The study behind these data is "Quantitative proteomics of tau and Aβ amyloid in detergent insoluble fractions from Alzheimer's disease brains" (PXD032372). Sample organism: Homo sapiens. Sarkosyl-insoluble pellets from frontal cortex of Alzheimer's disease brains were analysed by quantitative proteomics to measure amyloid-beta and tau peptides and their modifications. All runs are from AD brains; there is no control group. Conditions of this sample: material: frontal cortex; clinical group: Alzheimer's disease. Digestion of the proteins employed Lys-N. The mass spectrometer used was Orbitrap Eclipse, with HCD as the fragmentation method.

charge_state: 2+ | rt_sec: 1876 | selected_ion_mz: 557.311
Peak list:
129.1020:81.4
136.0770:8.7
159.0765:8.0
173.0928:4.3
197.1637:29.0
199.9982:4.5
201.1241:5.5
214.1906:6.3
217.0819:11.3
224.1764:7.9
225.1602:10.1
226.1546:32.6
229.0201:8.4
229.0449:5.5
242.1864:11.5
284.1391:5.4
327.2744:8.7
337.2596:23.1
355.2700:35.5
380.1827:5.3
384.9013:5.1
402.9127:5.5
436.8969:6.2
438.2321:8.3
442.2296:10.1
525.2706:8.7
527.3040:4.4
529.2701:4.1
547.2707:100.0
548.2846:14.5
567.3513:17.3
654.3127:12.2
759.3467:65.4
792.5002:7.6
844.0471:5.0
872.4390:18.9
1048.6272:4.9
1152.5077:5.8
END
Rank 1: KLIPDPKSES
Reliability: 90%
PTMs: none | Monoisotopic mass: 1112.6077 Da | Intensity explained: 66% | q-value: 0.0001 | Species: Homo sapiens | Stretches of unproven order: K1-L2, P4-D5, P6-K7, S8-S10
Fragment assignments: 214.1906: a2, 217.0819: y2-H2O, 224.1764: b2-H2O, 225.1602: b2-NH3, 226.1546: internal PK, 242.1864: b2, 327.2744: a3, 337.2596: b3-H2O, 355.2700: b3, 380.1827: y7++, 438.2321: internal PDPK, 442.2296: internal PKSE, 525.2706: internal PDPKS, 529.2701: y5-H2O, 547.2707: y5, 567.3513: b5, 654.3127: internal PDPKSE, 759.3467: y7, 792.5002: b7, 872.4390: y8